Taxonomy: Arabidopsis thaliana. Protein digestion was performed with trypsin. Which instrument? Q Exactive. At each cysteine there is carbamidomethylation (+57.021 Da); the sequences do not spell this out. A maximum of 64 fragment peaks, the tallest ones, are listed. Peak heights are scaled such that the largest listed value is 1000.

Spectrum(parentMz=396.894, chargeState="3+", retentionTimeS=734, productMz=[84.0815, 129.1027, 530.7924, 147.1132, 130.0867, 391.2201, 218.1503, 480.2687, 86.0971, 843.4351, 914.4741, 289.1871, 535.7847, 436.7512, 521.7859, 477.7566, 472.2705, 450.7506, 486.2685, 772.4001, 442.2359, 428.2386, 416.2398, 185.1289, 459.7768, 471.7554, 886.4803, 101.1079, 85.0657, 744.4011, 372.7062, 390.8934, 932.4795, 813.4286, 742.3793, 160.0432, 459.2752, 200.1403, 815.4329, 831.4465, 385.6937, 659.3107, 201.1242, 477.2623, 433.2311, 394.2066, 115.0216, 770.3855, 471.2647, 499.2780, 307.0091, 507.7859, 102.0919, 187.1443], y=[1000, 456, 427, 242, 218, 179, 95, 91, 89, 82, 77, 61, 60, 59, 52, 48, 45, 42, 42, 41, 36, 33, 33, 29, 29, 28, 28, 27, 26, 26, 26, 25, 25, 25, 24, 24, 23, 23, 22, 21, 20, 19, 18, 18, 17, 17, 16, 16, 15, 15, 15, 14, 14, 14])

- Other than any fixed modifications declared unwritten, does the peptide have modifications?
  No modification to report.

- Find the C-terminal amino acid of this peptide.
  K, that is, lysine.

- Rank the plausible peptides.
  KTQGRESIAAK [0.99]

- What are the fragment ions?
  immonium K-NH3 = 84.0815; y1-H2O = 129.1027; y10++ = 530.7924; y1 = 147.1132; y1-NH3 = 130.0867; parent-NH3+++ = 391.2201; y2 = 218.1503; y9++ = 480.2687; immonium L/I = 86.0971; y3 = 289.1871; b10++ = 521.7859; b9-NH3++ = 477.7566; b8++ = 450.7506; b9++ = 486.2685; b8-NH3++ = 442.2359; y8++ = 416.2398; IA internal = 185.1289; y9-NH3++ = 471.7554; a1 = 101.1079; parent-H2O+++ = 390.8934; y2-H2O = 200.1403; b7-NH3++ = 385.6937; y2-NH3 = 201.1242; b9-H2O++ = 477.2623; b7++ = 394.2066; b7-NH3 = 770.3855; y9-H2O++ = 471.2647

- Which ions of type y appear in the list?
  y1, y2, y3, y8, y9 and y10.

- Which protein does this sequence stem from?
  Ribose-phosphate pyrophosphokinase 5, chloroplastic (PRS5, O64888), residues 174 to 184 (not unique: other genes encoding it, 5).